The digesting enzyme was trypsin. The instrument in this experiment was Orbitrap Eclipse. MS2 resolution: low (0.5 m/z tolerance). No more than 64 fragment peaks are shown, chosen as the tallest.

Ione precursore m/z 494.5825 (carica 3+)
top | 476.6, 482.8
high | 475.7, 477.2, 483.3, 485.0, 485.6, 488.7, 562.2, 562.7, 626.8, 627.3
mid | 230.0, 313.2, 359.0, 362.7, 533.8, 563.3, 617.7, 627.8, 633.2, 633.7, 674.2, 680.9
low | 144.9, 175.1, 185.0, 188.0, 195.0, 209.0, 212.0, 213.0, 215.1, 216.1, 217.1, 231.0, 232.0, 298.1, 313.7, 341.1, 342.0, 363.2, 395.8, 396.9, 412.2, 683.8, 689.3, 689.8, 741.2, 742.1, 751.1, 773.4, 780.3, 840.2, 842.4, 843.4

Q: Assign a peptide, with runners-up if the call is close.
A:
1. DNEGNEVVPKPQR: 0.99

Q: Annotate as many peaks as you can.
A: b2-H2O at 212.0, b2-NH3 at 213.0, b2 at 230.0, y5++ at 313.2, b3-H2O at 341.1, b3-NH3 at 342.0, b3 at 359.0, y6++ at 362.7, y7++ at 412.2, y8++ at 476.6, precursor-H2O+++ at 488.7, y9++ at 533.8, y10++ at 562.2, y11++ at 626.8, y12++ at 683.8

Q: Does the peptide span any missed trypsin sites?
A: No missed sites.